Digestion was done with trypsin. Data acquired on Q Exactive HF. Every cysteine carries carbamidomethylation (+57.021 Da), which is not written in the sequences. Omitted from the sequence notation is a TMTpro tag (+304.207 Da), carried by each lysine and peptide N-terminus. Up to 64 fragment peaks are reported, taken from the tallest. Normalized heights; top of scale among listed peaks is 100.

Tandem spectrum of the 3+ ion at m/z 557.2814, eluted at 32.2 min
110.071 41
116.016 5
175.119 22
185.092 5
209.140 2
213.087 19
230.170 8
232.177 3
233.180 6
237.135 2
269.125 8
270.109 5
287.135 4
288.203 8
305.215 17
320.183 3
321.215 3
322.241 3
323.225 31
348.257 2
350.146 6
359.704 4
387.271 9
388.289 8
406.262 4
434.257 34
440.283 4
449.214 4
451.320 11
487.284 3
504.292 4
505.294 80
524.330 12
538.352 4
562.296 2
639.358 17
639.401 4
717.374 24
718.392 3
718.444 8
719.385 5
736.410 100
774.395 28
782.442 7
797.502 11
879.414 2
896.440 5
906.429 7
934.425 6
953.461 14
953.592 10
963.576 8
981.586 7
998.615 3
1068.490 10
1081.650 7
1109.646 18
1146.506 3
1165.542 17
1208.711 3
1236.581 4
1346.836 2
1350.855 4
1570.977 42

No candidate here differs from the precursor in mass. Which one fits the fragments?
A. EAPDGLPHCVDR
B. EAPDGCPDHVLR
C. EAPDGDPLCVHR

Chosen: B (EAPDGCPDHVLR).

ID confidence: 0.99
Fragment ions:
175.119 → y1 +R
288.203 → y2 +L
387.271 → y3 +V
524.330 → y4 +H
639.358 → y5 +D
320.183 → y5(2+)
736.410 → y6 +P
896.440 → y7 +C
953.461 → y8 +G
1068.490 → y9 +D
1165.542 → y10 +P
1236.581 → y11 +A
434.257 → b1 +E
505.294 → b2 +A
717.374 → b4 +PD
774.395 → b5 +G
934.425 → b6 +C
1146.506 → b8 +PD
719.385 → y6-NH3
359.704 → y6-H2O(2+)
879.414 → y7-NH3
487.284 → b2-H2O
406.262 → a1
906.429 → a6
185.092 → internal-PD-CO
209.140 → internal-HV-CO
213.087 → internal-PD
237.135 → internal-HV
270.109 → internal-PDG
350.146 → internal-PDH
449.214 → internal-PDHV
562.296 → internal-PDHVL
110.071 → Imm-H
305.215 → intact tag